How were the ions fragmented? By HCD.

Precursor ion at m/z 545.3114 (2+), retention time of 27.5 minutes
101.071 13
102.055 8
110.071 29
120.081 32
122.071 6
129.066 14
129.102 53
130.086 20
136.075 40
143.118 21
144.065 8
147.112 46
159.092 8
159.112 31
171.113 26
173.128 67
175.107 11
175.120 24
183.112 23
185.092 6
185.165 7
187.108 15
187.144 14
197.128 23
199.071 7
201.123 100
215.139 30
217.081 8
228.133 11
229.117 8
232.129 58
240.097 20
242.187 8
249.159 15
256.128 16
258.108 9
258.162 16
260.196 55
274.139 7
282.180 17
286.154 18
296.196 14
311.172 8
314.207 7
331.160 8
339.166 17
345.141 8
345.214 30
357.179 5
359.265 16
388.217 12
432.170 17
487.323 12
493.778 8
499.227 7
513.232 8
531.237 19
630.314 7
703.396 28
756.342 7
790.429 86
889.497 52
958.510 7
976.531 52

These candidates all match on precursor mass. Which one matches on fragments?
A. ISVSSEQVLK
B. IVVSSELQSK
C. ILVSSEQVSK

Answer: A

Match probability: 99%
Marked peaks: 101.071 (immonium Q), 102.055 (immonium E), 129.102 (y(1)-H2O), 130.086 (y(1)-NH3), 147.112 (y(1)), 159.112 (internal-SV-CO), 173.128 (a(2)), 183.112 (b(2)-H2O), 187.108 (internal-SV), 199.071 (internal-SE-H2O), 201.123 (b(2)), 217.081 (internal-SE), 228.133 (internal-QV), 240.097 (internal-EQ-H2O), 242.187 (y(2)-H2O), 256.128 (internal-SVS-H2O), 258.108 (internal-EQ), 260.196 (y(2)), 274.139 (internal-SVS), 282.180 (b(3)-H2O), 339.166 (internal-EQV-H2O), 345.141 (internal-SEQ), 357.179 (internal-EQV), 359.265 (y(3)), 432.170 (internal-SSEQ), 487.323 (y(4)), 703.396 (y(6)), 790.429 (y(7)), 889.497 (y(8)), 958.510 (y(9)-H2O), 976.531 (y(9))